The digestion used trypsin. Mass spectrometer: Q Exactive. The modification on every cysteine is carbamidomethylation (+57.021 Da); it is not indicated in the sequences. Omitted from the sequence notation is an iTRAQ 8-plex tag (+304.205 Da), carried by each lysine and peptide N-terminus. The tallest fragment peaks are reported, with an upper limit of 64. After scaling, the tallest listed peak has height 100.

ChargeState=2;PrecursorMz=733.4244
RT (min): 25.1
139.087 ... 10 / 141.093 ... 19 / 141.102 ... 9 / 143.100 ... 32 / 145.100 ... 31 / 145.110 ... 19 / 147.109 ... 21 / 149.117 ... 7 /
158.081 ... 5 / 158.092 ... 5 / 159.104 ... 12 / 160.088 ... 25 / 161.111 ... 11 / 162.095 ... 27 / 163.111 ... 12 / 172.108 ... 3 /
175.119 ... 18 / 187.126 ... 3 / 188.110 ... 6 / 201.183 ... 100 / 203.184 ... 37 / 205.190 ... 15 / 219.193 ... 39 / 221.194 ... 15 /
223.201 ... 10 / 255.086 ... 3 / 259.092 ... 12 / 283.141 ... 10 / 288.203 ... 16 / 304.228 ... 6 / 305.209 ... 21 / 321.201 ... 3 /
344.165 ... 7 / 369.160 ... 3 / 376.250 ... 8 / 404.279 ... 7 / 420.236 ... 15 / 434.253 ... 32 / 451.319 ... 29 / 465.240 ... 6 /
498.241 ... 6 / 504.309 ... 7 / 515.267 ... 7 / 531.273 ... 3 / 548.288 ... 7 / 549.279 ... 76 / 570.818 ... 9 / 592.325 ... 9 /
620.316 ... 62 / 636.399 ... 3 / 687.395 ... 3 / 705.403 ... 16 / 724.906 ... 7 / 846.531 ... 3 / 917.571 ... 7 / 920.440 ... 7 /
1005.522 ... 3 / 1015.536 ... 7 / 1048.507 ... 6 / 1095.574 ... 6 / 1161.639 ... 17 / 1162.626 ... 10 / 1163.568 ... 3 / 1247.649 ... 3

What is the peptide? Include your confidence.
* EDALPGQK | 95%

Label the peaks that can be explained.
{"PGQ internal": 283.141, "tag ion": 305.209, "b1": 434.253, "y1": 451.319, "b2-H2O": 531.273, "b2": 549.279, "a3": 592.325, "b3": 620.316, "y3": 636.399, "precursor-NH3(2+)": 724.906, "y5": 846.531, "y6": 917.571, "b7": 1015.536}

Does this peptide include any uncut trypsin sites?
There are none.

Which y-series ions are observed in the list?
y1, y3, y5 and y6.

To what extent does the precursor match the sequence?
The error is -3.8 ppm relative to the theoretical m/z of 733.4272.